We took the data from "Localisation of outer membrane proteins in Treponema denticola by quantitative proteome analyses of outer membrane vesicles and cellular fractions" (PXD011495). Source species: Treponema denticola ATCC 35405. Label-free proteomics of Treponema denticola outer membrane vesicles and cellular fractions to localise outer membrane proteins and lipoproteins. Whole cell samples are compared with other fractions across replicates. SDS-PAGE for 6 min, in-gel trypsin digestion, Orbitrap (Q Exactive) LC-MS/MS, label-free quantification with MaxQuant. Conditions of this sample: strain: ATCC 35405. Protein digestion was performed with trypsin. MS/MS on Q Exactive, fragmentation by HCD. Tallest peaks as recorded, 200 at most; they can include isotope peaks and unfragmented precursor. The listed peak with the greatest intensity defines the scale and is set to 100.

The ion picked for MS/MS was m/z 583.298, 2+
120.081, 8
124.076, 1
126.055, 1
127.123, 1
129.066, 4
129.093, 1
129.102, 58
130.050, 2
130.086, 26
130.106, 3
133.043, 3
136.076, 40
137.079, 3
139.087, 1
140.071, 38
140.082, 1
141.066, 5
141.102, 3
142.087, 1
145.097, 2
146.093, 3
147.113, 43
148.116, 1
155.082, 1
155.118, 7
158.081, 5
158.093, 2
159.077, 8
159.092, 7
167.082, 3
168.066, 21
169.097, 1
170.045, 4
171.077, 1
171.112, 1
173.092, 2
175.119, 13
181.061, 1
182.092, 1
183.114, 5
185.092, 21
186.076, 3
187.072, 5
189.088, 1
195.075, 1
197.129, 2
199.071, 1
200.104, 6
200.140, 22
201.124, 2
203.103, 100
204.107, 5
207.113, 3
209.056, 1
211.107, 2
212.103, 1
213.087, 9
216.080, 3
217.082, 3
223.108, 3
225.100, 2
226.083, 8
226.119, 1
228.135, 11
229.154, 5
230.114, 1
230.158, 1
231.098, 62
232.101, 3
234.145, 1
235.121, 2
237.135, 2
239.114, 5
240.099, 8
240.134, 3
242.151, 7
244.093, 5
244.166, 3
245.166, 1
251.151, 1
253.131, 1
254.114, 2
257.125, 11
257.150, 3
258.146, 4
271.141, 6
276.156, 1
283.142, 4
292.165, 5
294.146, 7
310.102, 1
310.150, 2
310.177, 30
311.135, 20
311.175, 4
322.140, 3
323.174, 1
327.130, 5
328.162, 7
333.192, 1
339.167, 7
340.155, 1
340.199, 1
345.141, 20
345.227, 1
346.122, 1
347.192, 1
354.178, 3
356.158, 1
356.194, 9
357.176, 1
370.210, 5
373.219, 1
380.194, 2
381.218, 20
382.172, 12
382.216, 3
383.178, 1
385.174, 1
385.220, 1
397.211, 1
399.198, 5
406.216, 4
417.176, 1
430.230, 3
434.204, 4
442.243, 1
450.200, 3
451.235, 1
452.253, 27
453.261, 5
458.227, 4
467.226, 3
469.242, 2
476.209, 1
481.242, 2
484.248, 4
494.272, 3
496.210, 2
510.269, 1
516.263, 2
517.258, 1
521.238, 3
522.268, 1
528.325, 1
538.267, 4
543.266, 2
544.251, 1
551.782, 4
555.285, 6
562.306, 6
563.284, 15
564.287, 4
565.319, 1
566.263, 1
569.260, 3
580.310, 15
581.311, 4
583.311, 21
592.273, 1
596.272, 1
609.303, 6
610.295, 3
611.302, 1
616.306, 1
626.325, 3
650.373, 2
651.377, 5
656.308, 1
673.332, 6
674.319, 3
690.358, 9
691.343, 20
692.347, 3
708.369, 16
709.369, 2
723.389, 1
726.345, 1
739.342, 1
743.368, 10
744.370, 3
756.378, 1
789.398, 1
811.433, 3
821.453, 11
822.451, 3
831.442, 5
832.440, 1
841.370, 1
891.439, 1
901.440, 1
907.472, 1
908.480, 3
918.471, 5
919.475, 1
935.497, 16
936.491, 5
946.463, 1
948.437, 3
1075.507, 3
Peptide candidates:
1) TENLQQAAYK [99%]
Modified residues: none; Chemical formula: C50H80N14O18; Share of listed intensity explained: 57%; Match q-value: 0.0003; Taxon: Treponema denticola; Measured neutral mass: 1164.581 Da; Stretches of unproven order: T1-E2
Ions assigned: 129.102 (y1-H2O), 130.086 (y1-NH3), 130.106 (y1-H2O iso1), 136.076 (Imm-Y), 137.079 (Imm-Y iso1), 147.113 (y1), 148.116 (y1 iso1), 200.104 (int QA), 200.140 (int NL-CO), 203.103 (a2), 204.107 (a2 iso1), 213.087 (b2-H2O), 226.083 (int EN-H2O), 228.135 (int NL), 231.098 (b2), 232.101 (b2 iso1), 242.151 (int LQ), 244.093 (int EN), 257.125 (int QQ), 271.141 (int QAA), 292.165 (y2-H2O), 310.177 (y2), 327.130 (b3-H2O), 328.162 (int QQA), 339.167 (int ENL-H2O), 345.141 (b3), 356.194 (int NLQ), 357.176 (int ENL), 370.210 (int LQQ), 381.218 (y3), 399.198 (int QQAA), 430.230 (a4), 434.204 (int QAAY), 452.253 (y4), 458.227 (b4), 563.284 (y5-NH3), 564.287 (y5-NH3 iso1), 569.260 (b5-NH3), 580.310 (y5), 581.311 (y5 iso1), 691.343 (y6-NH3), 692.347 (y6-NH3 iso1), 708.369 (y6), 709.369 (y6 iso1), 821.453 (y7), 822.451 (y7 iso1), 918.471 (y8-NH3), 919.475 (y8-NH3 iso1), 935.497 (y8)